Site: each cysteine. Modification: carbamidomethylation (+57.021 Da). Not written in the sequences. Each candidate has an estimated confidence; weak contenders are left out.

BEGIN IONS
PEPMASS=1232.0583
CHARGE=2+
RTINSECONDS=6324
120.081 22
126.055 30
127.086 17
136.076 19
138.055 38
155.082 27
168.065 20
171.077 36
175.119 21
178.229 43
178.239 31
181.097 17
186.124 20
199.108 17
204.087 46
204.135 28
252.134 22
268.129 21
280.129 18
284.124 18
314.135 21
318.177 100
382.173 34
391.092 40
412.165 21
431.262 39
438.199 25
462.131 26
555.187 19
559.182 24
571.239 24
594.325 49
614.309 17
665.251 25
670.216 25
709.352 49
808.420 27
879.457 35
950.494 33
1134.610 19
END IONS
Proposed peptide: unassigned
Measured neutral mass: 2462.102 Da

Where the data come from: The sample derives from Homo sapiens. Sample details: material: nucleus pulposus; clinical group: adolescent idiopathic scoliosis (young, non-degenerated); treatment: ex vivo explant culture with heavy arginine and lysine in hypoxia (1% oxygen); time: 7 days; medium: arginine- and lysine-free alpha-MEM with 10% dialysed FBS, Arg6 and Lys4. The protease used was trypsin. These are HCD spectra acquired on Orbitrap Fusion Lumos.